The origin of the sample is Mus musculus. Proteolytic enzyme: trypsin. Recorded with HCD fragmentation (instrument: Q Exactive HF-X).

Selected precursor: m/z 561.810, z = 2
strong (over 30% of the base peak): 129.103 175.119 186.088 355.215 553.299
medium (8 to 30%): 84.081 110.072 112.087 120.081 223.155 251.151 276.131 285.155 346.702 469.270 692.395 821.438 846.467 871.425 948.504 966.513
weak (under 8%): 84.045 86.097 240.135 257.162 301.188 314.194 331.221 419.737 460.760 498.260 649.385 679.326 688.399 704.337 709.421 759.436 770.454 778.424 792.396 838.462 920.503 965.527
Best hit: ANVEHQLRR (almost certain)
Share of listed intensity explained: 72%
Backbone bonds with an ion: 7 of 8
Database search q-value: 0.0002
Annotated peaks:
175.119 y1
331.221 y2
709.421 y5
355.215 y5^2
838.462 y6
419.737 y6^2
469.270 y7^2
186.088 b2
285.155 b3
276.131 b5^2
679.326 b6
792.396 b7
948.504 b8
314.194 y2-NH3
692.395 y5-NH3
346.702 y5-NH3^2
821.438 y6-NH3
920.503 y7-NH3
460.760 y7-NH3^2
257.162 a3
553.299 prec-NH3^2
84.045 imm. E-H2O
86.097 imm. L/I
110.072 imm. H
112.087 imm. R-NH3